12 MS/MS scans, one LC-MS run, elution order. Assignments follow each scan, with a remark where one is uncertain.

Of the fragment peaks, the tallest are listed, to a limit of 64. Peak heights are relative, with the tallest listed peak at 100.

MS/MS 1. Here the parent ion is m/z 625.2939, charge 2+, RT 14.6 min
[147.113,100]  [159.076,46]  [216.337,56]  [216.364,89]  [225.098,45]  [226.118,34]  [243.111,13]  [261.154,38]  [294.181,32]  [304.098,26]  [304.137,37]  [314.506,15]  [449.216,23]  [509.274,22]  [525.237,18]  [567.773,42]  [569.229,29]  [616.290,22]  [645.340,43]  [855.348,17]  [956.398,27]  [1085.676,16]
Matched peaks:
* 147.113 = y1 +K
* 294.181 = y2 +F
* 509.274 = y4 +NT
* 567.773 = y10^2
* 855.348 = b8
* 956.398 = b9 +T
* 304.137 = y5-17^2
* 159.076 = a2
* 616.290 = precursor-18^2
* 226.118 = int(APG)
Putative IDs:
1. DAPGREDNTFK (85%)
Elemental formula: C52H80N16O20

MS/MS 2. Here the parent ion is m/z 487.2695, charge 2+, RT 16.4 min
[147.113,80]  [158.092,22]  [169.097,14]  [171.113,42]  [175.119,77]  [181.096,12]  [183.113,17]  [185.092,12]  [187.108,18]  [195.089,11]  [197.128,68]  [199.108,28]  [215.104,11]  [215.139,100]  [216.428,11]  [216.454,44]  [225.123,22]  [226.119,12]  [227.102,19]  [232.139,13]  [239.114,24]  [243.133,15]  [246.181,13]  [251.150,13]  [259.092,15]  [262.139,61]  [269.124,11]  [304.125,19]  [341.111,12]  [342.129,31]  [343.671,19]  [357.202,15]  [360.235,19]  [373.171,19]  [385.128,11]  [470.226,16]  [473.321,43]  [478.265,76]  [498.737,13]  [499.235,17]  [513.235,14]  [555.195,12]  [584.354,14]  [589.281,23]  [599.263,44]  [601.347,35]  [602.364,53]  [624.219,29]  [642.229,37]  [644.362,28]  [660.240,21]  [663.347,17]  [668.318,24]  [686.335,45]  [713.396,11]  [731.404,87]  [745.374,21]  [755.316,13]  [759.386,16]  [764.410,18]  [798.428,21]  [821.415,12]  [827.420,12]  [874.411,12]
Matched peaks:
* 147.113 = y1 +K
* 360.235 = y3 +RG
* 473.321 = y4 +L
* 602.364 = y5 +E
* 731.404 = y6 +E
* 243.133 = b2 +EL
* 827.420 = b7
* 187.108 = y2-17
* 584.354 = y5-18
* 713.396 = y6-18
* 357.202 = y6-18^2
* 225.123 = b2-18
* 215.139 = a2
* 478.265 = precursor-18^2
Putative IDs:
1. ELEELRGK (80%)

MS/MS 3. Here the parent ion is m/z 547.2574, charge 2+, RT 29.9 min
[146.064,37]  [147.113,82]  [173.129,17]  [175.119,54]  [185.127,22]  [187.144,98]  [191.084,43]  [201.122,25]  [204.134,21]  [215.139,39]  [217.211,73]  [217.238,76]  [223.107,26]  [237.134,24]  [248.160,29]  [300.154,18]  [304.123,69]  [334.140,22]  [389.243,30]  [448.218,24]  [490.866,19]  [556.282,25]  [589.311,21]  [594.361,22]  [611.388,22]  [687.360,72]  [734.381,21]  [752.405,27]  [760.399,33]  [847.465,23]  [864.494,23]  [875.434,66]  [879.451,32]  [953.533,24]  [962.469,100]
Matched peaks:
* 147.113 = y1 +K
* 389.243 = y3 +LE
* 760.399 = y6 +EEI
* 875.434 = y7 +D
* 962.469 = y8 +S
* 191.084 = a2
Putative IDs:
1. MSDEEILEK (85%)
Elemental formula: C45H76N10O19S

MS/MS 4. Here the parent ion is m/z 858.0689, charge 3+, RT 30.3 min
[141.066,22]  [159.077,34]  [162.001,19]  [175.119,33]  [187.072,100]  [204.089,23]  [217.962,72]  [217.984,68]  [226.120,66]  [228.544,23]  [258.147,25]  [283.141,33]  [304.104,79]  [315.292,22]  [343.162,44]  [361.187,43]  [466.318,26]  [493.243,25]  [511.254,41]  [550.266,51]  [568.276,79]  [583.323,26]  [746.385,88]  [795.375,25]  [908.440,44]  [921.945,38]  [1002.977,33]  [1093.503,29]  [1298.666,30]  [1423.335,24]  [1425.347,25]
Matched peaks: no ion series assigned
Putative IDs: no reliable match

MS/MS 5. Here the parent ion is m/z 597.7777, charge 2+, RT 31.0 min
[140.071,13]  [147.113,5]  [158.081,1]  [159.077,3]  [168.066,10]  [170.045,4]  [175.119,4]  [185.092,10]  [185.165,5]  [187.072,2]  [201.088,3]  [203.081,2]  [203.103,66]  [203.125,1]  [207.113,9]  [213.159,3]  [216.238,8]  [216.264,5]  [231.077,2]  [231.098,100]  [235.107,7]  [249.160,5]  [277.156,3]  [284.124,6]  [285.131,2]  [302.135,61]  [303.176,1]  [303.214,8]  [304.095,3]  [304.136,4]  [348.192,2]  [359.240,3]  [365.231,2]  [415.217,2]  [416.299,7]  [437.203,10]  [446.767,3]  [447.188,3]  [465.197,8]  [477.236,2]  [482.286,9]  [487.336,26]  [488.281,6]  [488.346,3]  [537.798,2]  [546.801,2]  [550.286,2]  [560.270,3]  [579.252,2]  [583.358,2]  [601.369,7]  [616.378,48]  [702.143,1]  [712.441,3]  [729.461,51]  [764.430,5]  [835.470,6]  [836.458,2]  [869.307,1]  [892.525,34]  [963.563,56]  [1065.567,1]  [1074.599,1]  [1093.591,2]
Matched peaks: no ion series assigned
Putative IDs: none found
Seems to contain ions of: TEAYLEAIRK, 2+, precursor 597.33. Ions: y1 147.113, b2 231.098, b3 302.135, y2 303.214, y3 416.299, b4 465.197, y4 487.336, y5 616.378, y6 729.461, y7 892.525, y8 963.563

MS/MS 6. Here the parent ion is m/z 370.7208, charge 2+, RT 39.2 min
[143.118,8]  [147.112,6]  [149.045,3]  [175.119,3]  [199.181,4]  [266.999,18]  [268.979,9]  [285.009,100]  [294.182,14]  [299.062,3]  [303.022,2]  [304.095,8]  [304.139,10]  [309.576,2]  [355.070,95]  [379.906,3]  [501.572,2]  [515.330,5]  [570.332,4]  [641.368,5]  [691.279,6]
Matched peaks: no ion series assigned
Putative IDs: not identified

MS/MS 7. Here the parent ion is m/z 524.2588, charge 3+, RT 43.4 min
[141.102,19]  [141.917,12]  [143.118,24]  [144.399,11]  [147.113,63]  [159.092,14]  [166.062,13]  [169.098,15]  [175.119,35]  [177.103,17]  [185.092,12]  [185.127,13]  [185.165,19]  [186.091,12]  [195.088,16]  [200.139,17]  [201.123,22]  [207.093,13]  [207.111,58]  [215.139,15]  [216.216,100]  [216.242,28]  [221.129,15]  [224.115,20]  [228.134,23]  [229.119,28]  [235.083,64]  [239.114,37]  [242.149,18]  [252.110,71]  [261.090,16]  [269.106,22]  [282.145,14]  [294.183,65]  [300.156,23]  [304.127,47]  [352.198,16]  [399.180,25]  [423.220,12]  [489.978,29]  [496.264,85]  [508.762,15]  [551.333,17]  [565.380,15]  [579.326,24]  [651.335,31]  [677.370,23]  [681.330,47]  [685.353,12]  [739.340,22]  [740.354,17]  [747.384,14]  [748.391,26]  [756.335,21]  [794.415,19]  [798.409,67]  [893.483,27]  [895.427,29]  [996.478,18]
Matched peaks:
* 175.119 = y1 +R
* 496.264 = y4 +PHS
* 739.340 = y6 +QD
* 895.427 = y8 +GV
* 996.478 = y9 +T
* 242.149 = b3 +GAL
Putative IDs:
1. GALDAFTGVQDPHSR (90%)
Elemental formula: C67H103N21O23

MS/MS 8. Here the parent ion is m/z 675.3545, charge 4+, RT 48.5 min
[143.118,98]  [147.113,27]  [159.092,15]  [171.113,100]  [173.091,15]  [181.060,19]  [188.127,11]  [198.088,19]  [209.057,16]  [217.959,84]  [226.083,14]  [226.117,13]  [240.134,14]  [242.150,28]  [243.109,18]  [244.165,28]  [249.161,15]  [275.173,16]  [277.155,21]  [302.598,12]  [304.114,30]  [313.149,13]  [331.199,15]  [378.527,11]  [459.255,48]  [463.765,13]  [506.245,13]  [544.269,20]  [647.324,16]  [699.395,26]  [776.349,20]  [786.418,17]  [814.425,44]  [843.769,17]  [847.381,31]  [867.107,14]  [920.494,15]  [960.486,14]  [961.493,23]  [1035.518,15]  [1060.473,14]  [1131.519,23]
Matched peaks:
* 147.113 = y1 +K
* 275.173 = y2 +Q
* 459.255 = y4 +PS
* 699.395 = y12^2
* 814.425 = y14^2 +DD
* 867.107 = y24^3
* 171.113 = b2 +VA
* 242.150 = b3 +A
* 173.091 = y3-17^2
* 143.118 = a2
* 313.149 = int(PSQ)
Putative IDs:
1. VAATSIEGSRVDDQRLEEVALPSQK (90%)
Elemental formula: C113H192N34O42

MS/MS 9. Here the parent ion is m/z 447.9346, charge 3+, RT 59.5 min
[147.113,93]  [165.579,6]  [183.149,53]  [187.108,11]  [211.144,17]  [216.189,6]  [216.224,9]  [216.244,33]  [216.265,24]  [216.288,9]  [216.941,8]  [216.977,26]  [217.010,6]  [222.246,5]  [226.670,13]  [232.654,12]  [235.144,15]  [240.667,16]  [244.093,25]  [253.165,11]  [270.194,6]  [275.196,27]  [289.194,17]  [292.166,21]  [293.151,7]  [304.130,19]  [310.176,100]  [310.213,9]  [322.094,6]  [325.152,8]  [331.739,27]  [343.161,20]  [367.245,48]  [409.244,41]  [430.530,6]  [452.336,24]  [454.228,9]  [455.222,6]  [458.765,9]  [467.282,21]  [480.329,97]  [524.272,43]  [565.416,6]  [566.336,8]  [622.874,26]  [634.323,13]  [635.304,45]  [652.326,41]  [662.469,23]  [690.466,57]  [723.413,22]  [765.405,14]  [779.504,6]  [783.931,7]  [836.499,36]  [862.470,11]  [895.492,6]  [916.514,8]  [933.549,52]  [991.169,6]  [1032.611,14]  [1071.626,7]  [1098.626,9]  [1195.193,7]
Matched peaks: no ion series assigned
Putative IDs: no confident match

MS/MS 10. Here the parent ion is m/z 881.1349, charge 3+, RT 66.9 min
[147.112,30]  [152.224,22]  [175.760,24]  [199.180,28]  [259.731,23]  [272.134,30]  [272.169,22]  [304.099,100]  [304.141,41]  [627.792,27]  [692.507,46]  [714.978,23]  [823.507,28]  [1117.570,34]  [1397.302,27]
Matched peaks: no ion series assigned
Putative IDs: no confident match

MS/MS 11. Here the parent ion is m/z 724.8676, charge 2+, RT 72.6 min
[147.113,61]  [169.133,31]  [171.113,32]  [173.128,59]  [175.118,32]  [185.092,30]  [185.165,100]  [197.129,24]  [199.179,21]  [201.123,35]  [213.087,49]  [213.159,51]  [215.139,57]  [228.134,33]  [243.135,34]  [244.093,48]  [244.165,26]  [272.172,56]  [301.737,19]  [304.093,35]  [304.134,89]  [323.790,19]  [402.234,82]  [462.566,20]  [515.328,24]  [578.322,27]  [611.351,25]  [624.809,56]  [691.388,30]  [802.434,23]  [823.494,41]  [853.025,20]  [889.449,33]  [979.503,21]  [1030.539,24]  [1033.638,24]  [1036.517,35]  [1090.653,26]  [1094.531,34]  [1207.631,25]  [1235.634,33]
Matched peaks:
* 147.113 = y1 +K
* 802.434 = y7
* 889.449 = y8 +S
* 1036.517 = y9 +F
* 624.809 = y11^2 +PD
* 201.123 = b2 +SL
* 173.128 = a2
Putative IDs:
1. SLPDFSELDLQGK (75%)

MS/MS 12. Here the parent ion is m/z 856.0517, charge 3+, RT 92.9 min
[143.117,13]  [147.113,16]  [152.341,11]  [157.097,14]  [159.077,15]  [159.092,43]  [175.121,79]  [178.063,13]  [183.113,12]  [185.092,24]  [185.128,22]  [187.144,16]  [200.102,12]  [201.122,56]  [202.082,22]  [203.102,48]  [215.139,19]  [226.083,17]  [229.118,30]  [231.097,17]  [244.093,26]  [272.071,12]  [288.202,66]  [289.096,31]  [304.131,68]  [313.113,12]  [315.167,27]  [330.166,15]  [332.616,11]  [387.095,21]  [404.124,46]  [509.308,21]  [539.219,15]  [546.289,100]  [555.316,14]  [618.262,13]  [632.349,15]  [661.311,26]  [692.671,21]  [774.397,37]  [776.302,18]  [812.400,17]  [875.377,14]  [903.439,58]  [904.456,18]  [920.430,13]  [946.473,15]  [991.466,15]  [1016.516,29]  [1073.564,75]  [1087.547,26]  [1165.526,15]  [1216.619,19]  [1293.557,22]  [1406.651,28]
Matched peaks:
* 147.113 = y1 +K
* 546.289 = y5
* 661.311 = y6 +D
* 774.397 = y7 +I
* 903.439 = y8 +E
* 1016.516 = y9 +L
* 1087.547 = y10 +A
* 1216.619 = y11 +E
* 776.302 = b7
* 875.377 = b8 +V
* 1165.526 = y21-18^2
* 159.092 = imm(W)
Putative IDs:
1. MSDWQGAVDSC[Carbamidomethyl]LEALEIDPSNTK (90%)
Elemental formula: C107H168N28O41S2

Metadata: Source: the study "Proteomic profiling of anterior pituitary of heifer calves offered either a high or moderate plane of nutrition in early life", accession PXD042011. This one is from Bos taurus. The sample: material: anterior pituitary; time: 21 weeks of age. Proteins were subjected to digestion with trypsin. MS instrument: Q Exactive HF | fragmentation: HCD.